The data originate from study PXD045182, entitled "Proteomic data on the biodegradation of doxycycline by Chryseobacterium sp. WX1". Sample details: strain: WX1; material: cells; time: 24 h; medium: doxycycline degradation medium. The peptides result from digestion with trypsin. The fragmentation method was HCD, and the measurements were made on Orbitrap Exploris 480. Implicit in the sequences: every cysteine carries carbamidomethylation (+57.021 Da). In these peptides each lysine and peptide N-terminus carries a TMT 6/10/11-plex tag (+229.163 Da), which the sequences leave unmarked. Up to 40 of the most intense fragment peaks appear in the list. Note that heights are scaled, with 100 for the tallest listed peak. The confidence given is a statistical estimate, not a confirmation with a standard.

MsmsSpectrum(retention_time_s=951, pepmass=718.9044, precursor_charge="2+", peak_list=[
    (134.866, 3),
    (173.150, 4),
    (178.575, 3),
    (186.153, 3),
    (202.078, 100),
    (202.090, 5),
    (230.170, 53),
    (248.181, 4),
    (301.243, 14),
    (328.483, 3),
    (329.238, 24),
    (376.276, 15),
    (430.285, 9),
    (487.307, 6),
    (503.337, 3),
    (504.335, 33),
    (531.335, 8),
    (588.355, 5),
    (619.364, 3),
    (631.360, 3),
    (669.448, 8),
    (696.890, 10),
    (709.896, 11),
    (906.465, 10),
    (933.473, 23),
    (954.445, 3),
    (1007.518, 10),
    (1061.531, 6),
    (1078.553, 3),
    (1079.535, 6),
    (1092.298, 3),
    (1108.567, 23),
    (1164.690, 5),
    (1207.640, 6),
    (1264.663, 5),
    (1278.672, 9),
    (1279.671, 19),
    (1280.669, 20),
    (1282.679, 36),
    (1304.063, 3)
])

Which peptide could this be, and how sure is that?
VTTGETDQK, probability 99%

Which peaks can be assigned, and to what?
mz,ion
230.17,cleaved tag
504.34,y2+
329.24,b1+
1108.57,y8+
933.47,b7+
376.28,y1+
301.24,a1+
709.90,precursor-H2O++
1007.52,y7+
906.47,y6+
430.29,b2+
531.34,b3+
487.31,y2-NH3+
1061.53,b8+
588.36,b4+
503.34,a3+
619.36,y3+

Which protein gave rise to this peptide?
Efflux RND transporter periplasmic adaptor subunit (EG352_11160, A0AAD1DUX8, Chryseobacterium indologenes), residues 333 to 341.

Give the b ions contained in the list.
b1, b2, b3, b4, b7 and b8.

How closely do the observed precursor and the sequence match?
Referenced to the computed m/z of 718.9035, the error is +1.3 ppm.

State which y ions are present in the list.
y1, y2, y3, y6, y7 and y8.